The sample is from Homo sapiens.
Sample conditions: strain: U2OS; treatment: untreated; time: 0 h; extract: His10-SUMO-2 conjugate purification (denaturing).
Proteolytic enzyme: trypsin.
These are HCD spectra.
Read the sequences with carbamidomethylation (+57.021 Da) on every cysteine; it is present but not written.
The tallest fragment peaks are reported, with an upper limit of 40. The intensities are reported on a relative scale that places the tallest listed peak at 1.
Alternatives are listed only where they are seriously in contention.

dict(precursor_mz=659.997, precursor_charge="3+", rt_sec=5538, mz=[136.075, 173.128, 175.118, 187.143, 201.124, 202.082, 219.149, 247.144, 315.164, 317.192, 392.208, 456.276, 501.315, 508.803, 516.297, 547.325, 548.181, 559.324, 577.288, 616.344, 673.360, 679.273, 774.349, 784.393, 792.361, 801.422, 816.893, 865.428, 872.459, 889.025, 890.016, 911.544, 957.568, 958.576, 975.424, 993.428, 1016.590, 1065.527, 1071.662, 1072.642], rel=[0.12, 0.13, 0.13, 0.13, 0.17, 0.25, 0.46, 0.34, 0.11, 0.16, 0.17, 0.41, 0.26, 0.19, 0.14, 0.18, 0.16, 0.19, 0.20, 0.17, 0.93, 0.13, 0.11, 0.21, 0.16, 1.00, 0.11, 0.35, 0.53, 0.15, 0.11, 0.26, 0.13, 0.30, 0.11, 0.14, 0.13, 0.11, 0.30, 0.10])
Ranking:
- EMSM(+15.99)ALLSNLAQGDALAAR | 0.50
- EM(+15.99)SMALLSNLAQGDALAAR | 0.45
Source protein: AT-rich interactive domain-containing protein 1B (ARID1B, Q8NFD5) | Protein positions: 2199-2217 | Taxon: Homo sapiens | Precursor neutral mass: 1976.969 Da
Marked peaks (best match): 801.422 (y8), 673.360 (y7), 872.459 (y9), 501.315 (y5), 202.082 (internal SN), 784.393 (y8-NH3), 201.124 (internal LS), 616.344 (y6), 392.208 (y8-H2O^2), 317.192 (y3), 792.361 (b7), 548.181 (b5-H2O), 993.428 (b9), 173.128 (internal LS-CO), 679.273 (b6), 175.118 (y1), 315.164 (internal LSN), 774.349 (b7-H2O), 975.424 (b9-H2O)